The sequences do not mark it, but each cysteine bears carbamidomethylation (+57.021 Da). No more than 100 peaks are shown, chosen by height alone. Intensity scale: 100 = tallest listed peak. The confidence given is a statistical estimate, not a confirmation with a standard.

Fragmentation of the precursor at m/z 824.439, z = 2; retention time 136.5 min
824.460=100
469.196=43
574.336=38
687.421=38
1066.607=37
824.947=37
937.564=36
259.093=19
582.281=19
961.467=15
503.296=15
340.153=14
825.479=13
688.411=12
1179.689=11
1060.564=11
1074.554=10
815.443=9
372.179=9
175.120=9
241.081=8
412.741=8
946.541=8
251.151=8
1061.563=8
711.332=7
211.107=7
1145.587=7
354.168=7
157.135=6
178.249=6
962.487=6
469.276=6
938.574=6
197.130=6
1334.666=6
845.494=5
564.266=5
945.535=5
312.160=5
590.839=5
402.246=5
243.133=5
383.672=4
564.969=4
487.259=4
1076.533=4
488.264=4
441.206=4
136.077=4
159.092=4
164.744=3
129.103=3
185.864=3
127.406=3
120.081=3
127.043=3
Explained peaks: b4 at 469.20, y5 at 574.34, y6 at 687.42, y9 at 1066.61, y8 at 937.56, internal EE at 259.09, b5 at 582.28, b8 at 961.47, y4 at 503.30, b3 at 340.15, y10 at 1179.69, b9 at 1074.55, precursor-H2O²⁺ at 815.44, internal EEL at 372.18, y1 at 175.12, y7²⁺ at 412.74, internal IH at 251.15, b6 at 711.33, b2 at 211.11, b10 at 1145.59, internal EEL-H2O at 354.17, y8 13C at 938.57, b5-H2O at 564.27, a3 at 312.16, y3 at 402.25, internal EL at 243.13
Best match: [Gln->pyro-Glu]-QVEELEIHLATINR
Probability: 99%
PTMs: cyclisation to pyroglutamate on the N-terminus
Theoretical neutral mass: 1646.8628 Da
Explained intensity: 56%
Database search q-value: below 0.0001
Protein: Myosin-1 (myo-1, P02567)
Position in protein: 1297-1310
Organism: Caenorhabditis elegans
Measured neutral mass: 1646.863 Da

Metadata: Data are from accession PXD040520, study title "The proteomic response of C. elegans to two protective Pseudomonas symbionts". The sample originates from Caenorhabditis elegans. Conditions of this sample: material: whole body; genotype: wild type; treatment: Pseudomonas lurida MYb11; time: 12 h post L4 (young adult); medium: peptone-free medium plates. Protein digestion was performed with trypsin. Run on Orbitrap Fusion Lumos, fragmented with HCD.